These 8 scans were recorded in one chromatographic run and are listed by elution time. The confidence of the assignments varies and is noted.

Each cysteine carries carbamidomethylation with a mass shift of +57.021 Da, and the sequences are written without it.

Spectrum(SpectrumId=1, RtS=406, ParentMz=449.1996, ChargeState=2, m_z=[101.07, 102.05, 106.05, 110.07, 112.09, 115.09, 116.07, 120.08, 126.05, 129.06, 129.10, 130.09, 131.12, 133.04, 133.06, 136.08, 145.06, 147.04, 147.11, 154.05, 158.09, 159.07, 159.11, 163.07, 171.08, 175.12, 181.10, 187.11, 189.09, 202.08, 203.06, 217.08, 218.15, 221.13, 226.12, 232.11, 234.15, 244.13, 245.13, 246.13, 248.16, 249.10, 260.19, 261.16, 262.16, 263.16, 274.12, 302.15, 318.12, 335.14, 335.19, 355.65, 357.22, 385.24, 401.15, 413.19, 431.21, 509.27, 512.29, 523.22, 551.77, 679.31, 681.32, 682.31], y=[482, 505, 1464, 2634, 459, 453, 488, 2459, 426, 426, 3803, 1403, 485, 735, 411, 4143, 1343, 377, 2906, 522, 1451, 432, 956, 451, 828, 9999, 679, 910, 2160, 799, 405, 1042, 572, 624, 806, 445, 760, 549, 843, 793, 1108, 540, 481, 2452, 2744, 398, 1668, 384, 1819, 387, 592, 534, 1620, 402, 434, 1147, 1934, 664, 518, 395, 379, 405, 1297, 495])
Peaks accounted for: 147.11 (y1), 218.15 (y2), 509.27 (y5), 681.32 (y7), 217.08 (b2), 129.10 (y1-H2O), 130.09 (y1-NH3), 189.09 (a2), 102.05 (imm. E), 136.08 (imm. Y)
First choice: SEGDYGAAK
Confidence: 0.65
Also possible: anything else (0.35)

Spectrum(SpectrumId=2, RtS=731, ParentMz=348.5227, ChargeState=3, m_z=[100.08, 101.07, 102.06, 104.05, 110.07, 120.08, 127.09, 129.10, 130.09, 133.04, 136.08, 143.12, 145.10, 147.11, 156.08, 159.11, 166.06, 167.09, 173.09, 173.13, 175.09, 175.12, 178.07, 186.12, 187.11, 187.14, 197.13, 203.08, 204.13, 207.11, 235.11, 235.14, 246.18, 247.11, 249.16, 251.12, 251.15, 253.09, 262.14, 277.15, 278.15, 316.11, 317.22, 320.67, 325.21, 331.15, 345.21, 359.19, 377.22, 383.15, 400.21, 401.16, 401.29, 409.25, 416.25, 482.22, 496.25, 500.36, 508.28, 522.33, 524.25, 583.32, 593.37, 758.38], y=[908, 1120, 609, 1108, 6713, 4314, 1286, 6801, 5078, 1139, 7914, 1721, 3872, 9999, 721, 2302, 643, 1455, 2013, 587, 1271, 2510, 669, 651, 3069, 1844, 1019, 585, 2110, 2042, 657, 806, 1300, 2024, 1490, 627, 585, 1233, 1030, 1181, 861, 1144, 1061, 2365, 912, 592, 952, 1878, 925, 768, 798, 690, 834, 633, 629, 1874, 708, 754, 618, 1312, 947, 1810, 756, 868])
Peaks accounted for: 147.11 (y1), 262.14 (y2), 359.19 (y3), 496.25 (y4), 758.38 (y6), 173.09 (b2), 129.10 (y1-H2O), 130.09 (y1-NH3), 145.10 (a2), 110.07 (imm. H), 136.08 (imm. Y)
First choice: ATLYVHPDK
Confidence: 0.90
Formula: C48H74N12O14
Matched intensity: 42%
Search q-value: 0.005

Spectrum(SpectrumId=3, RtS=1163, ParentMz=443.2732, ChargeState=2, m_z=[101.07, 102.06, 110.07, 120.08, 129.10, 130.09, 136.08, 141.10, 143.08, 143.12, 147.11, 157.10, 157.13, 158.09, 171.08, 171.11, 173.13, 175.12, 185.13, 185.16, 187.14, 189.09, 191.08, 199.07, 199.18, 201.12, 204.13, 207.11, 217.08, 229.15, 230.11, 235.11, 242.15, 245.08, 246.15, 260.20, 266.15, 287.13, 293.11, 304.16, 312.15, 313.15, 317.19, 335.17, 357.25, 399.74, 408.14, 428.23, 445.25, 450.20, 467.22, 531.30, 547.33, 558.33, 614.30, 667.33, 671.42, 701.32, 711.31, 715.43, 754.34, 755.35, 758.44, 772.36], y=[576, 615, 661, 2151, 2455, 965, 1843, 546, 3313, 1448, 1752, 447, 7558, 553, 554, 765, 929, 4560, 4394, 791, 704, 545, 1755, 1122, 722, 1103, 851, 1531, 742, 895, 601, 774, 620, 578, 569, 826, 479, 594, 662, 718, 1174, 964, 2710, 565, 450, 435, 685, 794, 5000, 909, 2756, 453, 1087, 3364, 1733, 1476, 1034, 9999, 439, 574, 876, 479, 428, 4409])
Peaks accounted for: -
First choice: unknown

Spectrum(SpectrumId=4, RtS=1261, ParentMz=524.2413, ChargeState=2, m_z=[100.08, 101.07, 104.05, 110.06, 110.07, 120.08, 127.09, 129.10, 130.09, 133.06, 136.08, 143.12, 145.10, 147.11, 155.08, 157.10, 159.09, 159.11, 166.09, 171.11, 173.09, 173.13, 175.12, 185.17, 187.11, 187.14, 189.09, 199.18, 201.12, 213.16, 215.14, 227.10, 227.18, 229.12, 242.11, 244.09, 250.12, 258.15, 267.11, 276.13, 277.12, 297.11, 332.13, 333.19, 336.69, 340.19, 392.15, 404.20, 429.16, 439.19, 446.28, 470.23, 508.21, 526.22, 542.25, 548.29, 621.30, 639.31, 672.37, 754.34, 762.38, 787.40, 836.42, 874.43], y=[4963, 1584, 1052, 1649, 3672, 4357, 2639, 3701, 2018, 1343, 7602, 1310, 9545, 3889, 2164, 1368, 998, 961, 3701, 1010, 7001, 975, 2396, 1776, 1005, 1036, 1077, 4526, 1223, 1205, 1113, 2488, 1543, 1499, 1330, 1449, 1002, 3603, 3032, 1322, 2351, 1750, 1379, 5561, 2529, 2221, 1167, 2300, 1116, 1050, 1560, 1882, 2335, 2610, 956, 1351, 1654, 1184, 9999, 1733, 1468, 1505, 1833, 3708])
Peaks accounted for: -
First choice: none found

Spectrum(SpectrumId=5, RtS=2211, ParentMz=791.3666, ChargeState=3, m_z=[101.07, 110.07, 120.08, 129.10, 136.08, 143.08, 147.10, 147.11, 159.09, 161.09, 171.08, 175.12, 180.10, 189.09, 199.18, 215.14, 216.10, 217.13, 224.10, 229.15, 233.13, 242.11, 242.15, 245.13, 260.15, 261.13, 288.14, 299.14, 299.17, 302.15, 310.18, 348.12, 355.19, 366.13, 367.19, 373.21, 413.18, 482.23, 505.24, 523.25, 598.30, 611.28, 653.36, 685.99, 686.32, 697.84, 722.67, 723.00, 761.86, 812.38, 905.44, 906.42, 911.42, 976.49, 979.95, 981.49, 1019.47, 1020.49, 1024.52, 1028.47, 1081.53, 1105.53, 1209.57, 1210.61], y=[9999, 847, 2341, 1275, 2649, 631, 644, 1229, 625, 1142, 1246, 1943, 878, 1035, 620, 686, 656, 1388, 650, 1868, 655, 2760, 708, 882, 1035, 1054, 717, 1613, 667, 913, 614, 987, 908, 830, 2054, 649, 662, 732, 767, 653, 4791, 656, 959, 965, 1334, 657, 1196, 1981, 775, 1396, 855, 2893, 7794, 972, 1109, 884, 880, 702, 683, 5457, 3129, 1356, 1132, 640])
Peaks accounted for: 147.11 (y1), 310.18 (y2), 367.19 (y3), 482.23 (y4), 611.28 (y5), 981.49 (y8), 697.84 (y11++), 761.86 (y13++), 812.38 (y14++), 906.42 (y16++), 979.95 (y17++), 1028.47 (y18++), 685.99 (y18+++), 189.09 (b2), 129.10 (y1-H2O), 1019.47 (y18-H2O++), 171.08 (b2-H2O), 299.14 (b3-H2O), 161.09 (a2), 302.15 (int PFG), 101.07 (imm. Q), 110.07 (imm. H), 120.08 (imm. F), 136.08 (imm. Y), 686.32 (y18+++ isotope)
First choice: TSQPFGMTAGEHFELKEDGYK
Confidence: 0.99
Formula: C105H154N26O35S
Matched intensity: 47%
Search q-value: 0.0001

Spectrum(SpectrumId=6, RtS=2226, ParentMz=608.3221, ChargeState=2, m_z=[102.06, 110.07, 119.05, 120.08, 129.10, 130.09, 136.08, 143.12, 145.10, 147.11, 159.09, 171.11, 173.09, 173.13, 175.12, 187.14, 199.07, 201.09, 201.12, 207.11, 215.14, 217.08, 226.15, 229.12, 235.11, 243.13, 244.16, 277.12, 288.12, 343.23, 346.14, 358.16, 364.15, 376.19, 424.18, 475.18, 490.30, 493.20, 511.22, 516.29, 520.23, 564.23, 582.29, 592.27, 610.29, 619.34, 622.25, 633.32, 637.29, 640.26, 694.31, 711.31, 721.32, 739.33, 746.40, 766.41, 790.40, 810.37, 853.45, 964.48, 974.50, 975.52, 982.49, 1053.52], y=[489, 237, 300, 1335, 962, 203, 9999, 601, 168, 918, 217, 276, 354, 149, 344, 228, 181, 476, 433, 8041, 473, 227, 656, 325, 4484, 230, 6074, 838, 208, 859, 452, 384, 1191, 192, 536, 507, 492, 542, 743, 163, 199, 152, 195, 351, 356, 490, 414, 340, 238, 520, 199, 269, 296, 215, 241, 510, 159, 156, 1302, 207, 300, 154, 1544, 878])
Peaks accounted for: -
First choice: not identified
Some peaks fit a peptide that may have been co-isolated: YAESFEFVPK [z=2] - 147.11 (y1), 235.11 (b2), 244.16 (y2), 343.23 (y3), 364.15 (b3), 490.30 (y4), 619.34 (y5), 853.45 (y7), 982.49 (y8), 1053.52 (y9)

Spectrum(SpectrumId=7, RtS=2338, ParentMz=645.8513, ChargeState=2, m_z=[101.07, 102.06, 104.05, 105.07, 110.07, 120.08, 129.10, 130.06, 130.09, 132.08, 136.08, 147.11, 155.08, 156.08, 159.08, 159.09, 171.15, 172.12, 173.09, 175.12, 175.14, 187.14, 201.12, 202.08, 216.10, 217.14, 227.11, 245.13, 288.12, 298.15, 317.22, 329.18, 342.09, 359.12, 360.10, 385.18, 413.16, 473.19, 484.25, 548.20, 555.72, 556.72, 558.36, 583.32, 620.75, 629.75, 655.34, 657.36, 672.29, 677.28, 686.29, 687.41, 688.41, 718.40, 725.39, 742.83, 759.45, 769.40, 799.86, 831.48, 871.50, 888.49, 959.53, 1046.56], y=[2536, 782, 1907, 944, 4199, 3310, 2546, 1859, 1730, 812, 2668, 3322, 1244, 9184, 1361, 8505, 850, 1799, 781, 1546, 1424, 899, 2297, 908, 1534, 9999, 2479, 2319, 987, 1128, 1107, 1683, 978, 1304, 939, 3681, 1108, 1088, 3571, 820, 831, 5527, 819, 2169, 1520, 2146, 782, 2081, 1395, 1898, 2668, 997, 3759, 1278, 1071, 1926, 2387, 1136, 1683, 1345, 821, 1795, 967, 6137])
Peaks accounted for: 175.12 (y1), 688.41 (y6), 759.45 (y7), 888.49 (y8), 959.53 (y9), 1046.56 (y10), 245.13 (b2), 217.14 (a2), 288.12 (int SAE), 102.06 (imm. E), 104.05 (imm. M), 120.08 (imm. F)
First choice: MISAEAPVVFAR
Confidence: 0.85
Also possible: anything else (0.15)
Formula: C58H95N15O16S
Matched intensity: 26%
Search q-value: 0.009

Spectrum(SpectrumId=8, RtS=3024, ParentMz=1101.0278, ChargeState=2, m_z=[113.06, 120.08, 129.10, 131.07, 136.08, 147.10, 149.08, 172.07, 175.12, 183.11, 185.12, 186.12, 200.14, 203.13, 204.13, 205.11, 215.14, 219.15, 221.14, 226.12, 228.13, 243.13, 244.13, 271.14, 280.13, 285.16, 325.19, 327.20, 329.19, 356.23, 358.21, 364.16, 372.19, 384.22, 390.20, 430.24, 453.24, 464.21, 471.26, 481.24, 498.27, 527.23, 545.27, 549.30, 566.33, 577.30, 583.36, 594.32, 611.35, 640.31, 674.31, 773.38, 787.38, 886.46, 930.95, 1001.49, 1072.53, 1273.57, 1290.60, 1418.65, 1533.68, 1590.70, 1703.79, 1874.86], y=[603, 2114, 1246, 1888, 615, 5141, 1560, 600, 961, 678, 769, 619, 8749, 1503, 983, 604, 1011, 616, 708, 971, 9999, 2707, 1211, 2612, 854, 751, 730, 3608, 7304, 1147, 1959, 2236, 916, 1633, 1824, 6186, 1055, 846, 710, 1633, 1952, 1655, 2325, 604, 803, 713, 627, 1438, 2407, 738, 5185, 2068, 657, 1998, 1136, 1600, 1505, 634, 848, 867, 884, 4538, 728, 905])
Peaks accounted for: -
First choice: no peptide assigned

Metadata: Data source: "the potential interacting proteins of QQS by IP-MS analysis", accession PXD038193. The sample under study is from Arabidopsis thaliana. For digestion, trypsin was used. The mass spectrometer used was LTQ, with HCD as the fragmentation method.